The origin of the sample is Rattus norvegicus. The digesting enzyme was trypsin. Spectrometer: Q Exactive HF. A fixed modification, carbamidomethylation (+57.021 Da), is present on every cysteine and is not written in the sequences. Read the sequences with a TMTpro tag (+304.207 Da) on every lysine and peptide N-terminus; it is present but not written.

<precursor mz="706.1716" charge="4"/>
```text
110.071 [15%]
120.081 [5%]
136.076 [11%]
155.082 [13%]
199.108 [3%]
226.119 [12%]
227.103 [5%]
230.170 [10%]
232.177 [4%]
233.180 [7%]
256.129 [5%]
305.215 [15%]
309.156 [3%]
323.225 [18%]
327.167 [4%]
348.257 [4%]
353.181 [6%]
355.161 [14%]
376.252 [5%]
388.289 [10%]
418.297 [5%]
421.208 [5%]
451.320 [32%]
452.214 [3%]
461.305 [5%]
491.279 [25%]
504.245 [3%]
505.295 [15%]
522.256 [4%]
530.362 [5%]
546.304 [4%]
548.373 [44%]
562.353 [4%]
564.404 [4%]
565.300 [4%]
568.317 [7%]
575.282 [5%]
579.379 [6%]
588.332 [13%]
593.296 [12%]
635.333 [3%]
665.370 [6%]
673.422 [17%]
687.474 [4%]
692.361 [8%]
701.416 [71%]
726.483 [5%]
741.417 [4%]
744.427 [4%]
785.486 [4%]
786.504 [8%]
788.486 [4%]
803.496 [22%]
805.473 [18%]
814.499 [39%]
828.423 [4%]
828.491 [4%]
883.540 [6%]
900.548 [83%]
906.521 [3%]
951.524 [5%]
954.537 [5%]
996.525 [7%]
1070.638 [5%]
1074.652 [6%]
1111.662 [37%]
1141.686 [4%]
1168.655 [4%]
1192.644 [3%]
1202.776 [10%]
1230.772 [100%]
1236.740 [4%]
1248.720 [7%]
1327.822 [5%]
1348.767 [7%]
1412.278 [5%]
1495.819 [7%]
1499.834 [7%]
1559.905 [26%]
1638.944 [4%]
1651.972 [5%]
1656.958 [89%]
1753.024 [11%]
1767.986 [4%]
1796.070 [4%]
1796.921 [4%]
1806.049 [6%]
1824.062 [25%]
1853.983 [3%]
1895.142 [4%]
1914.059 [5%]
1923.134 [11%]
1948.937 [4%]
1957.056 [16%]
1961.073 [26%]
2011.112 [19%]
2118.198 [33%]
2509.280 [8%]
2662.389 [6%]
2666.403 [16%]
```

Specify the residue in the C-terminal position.
K, that is, lysine.

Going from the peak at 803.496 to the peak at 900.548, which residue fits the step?
The gap amounts to 97.052; the matching residue is proline (P) at residue mass 97.053.

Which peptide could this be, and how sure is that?
AEPVPKPPPETAVPPGTPK
P(correct): 0.99

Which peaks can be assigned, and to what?
  451.320 y1
  548.373 y2
  803.496 y5
  900.548 y6
  376.252 b1
  505.295 b2
  701.416 b4
  1230.772 b6
  1327.822 b7
  530.362 y2-H2O
  785.486 y5-H2O
  348.257 a1
  673.422 a4
  1202.776 a6
  256.129 internal PGT
  353.181 internal PPGT
  421.208 internal PPPE
  522.256 internal PPPET
  593.296 internal PPPETA
  726.483 internal PVPK
  305.215 tag ion

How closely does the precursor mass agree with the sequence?
Calculated m/z 706.1716 implies an error of +0.1 ppm.

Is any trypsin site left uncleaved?
There are none.

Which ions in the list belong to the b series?
b1, b2, b4, b6 and b7.